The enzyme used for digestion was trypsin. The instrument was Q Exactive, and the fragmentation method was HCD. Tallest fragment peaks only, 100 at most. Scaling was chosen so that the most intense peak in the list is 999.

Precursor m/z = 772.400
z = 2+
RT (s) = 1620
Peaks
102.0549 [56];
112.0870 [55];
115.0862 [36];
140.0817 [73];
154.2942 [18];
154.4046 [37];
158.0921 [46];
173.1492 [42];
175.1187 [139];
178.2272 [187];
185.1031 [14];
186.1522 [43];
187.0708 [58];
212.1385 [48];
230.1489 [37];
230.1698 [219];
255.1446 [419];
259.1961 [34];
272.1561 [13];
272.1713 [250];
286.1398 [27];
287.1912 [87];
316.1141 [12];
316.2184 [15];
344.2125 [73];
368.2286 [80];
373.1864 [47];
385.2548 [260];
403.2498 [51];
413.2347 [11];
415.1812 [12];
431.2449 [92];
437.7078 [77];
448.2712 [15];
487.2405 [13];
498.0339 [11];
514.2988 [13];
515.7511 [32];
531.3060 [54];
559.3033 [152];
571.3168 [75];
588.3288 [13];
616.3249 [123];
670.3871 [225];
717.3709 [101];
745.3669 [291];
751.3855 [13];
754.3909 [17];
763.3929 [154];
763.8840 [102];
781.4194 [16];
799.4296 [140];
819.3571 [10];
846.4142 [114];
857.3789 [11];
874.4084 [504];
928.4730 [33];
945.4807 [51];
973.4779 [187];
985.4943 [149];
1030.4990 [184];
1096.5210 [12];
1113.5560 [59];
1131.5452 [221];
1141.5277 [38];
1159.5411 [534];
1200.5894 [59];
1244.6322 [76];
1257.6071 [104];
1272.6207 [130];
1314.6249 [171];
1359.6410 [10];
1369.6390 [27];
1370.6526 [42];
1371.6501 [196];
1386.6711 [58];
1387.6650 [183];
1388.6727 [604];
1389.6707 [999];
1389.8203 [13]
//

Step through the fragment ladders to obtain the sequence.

The 2+ precursor ion, m/z 772.400, has neutral mass 1542.785 Da.

Starting from water plus a proton (19.018), the y series reads from the C-terminus:
y1 175.1187: +156.1009 = R
y2 272.1713: +97.0526 = P
y3 385.2548: +113.0835 = L/I
y4 514.2988: +129.0440 = E
y5 571.3168: +57.0180 = G
y6 670.3871: +99.0703 = V
y7 799.4296: +129.0425 = E
y8 928.4730: +129.0434 = E
y9 985.4943: +57.0213 = G
y10 1113.5560: +128.0617 = Q
y11 1200.5894: +87.0334 = S
y12 1257.6071: +57.0177 = G
The last y ion falls 286.19 short of MH+, which corresponds to G with the terminal +229.16

b series, N-terminal residue first, counted from a proton (1.007):
b1 287.1912: +286.1839 = G with the terminal +229.16
b2 344.2125: +57.0213 = G
b3 431.2449: +87.0324 = S
b4 559.3033: +128.0584 = Q
b5 616.3249: +57.0216 = G
b6 745.3669: +129.0420 = E
b7 874.4084: +129.0415 = E
b8 973.4779: +99.0695 = V
b9 1030.4990: +57.0211 = G
b10 1159.5411: +129.0421 = E
b11 1272.6207: +113.0796 = L/I
Delta (MH+ - H2O - last b): 253.16 = perhaps P + R (order unknown)

Matched to (+229.16)-GGSQGEEVGELPR, 1542.784 Da calc. These steps cannot tell L from I.

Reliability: confident
Fragment matches:
  175.1187 y1
  272.1713 y2
  385.2548 y3
  514.2988 y4
  571.3168 y5
  670.3871 y6
  799.4296 y7
  928.4730 y8
  985.4943 y9
  1113.5560 y10
  1200.5894 y11
  1257.6071 y12
  287.1912 b1
  344.2125 b2
  431.2449 b3
  559.3033 b4
  616.3249 b5
  745.3669 b6
  874.4084 b7
  973.4779 b8
  1030.4990 b9
  1159.5411 b10
  1272.6207 b11
  158.0921 y1-NH3
  255.1446 y2-NH3
  368.2286 y3-NH3
  781.4194 y7-H2O
  1096.5210 y10-NH3
  413.2347 b3-H2O
  857.3789 b7-NH3
  1141.5277 b10-H2O
  259.1961 a1
  316.2184 a2
  403.2498 a3
  531.3060 a4
  588.3288 a5
  717.3709 a6
  846.4142 a7
  945.4807 a8
  1131.5452 a10
  1244.6322 a11
  763.3929 precursor-H2O++
  763.8840 precursor-NH3++
  187.0708 int(GE)
  286.1398 int(EVG)
  316.1141 int(GEE)
  415.1812 int(GEEV)
  102.0549 E immonium
  112.0870 R-NH3 immonium
  230.1698 intact tag